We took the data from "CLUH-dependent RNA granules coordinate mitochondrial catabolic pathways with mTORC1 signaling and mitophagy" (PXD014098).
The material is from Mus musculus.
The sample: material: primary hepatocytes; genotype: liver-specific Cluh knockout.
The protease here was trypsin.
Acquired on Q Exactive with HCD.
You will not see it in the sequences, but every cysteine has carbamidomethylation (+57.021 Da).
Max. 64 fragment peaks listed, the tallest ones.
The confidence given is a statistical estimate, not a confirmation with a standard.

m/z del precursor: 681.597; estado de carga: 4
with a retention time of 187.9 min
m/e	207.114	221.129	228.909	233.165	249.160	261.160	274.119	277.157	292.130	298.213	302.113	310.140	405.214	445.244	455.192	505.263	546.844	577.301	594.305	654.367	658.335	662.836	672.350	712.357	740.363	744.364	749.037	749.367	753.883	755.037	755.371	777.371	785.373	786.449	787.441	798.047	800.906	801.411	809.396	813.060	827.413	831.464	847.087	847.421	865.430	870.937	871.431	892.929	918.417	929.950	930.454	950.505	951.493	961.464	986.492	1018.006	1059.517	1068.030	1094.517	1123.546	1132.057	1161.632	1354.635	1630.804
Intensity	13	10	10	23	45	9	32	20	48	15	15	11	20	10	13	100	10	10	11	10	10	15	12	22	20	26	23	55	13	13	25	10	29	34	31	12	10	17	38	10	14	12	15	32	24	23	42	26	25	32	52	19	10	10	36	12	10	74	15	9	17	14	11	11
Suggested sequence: AIIYQYIEEIYHRIPNSDPSSSK (very high)
Modifications: none
Formula: C123H187N31O39
Bonds covered: 13 of 22
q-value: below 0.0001
Neutral mass: 2722.359 Da
Order not shown by the fragments: A1-I2, R13-I14, P15-D18, P19-K23
Peak labels:
505.26 y_5
918.42 y_9
594.31 y_11^2
662.84 y_12^2
744.36 y_13^2
800.91 y_14^2
865.43 y_15^2
929.95 y_16^2
986.49 y_17^2
1068.03 y_18^2
712.36 y_18^3
1132.06 y_19^2
755.04 y_19^3
809.40 y_20^3
847.09 y_21^3
298.21 b_3
1059.52 y_18-NH3^2
405.21 int(IYQ)
455.19 int(YQY)
755.37 y_19^3 M+1
801.41 y_14^2 M+1
847.42 y_21^3 M+1
930.45 y_16^2 M+1